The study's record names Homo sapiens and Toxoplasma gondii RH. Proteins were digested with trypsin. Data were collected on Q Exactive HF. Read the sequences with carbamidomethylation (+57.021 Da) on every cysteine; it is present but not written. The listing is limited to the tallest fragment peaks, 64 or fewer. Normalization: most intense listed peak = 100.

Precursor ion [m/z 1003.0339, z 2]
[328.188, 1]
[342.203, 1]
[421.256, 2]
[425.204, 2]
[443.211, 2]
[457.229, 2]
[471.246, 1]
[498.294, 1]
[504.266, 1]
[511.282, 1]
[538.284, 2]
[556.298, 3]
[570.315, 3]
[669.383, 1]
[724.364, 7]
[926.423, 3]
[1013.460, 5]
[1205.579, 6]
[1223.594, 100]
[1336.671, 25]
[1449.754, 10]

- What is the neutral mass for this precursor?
  It is 2004.053 Da, since (m/z − 1.00728) × 2 gives that value.

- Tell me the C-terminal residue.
  Arginine, symbol R.

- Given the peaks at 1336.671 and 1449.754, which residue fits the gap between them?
  A gap of 113.083 fits leucine or isoleucine (L/I), residue mass 113.084.

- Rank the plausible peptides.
  EVVDLLLPLSSDSTDFVR, probability 99%

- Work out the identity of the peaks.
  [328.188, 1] b(3)+
[342.203, 1] DLL internal
[421.256, 2] y(3)+
[425.204, 2] b(4)-H2O+
[443.211, 2] b(4)+
[457.229, 2] n/a
[471.246, 1] n/a
[498.294, 1] n/a
[504.266, 1] n/a
[511.282, 1] n/a
[538.284, 2] b(5)-H2O+
[556.298, 3] b(5)+
[570.315, 3] n/a
[669.383, 1] b(6)+
[724.364, 7] y(6)+
[926.423, 3] y(8)+
[1013.460, 5] y(9)+
[1205.579, 6] y(11)-H2O+
[1223.594, 100] y(11)+
[1336.671, 25] y(12)+
[1449.754, 10] y(13)+

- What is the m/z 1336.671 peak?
  m/z 1336.671 corresponds to y(12)+, i.e. the last 12 residues (LPLSSDSTDFVR), charge 1+.

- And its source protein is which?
  26S proteasome non-ATPase regulatory subunit 1,putative (BN1205_049930, A0A0F7UVS5, Toxoplasma gondii), residues 772 to 789; the same sequence is also encoded elsewhere (other genes: 1).

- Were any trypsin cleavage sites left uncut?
  The peptide contains none.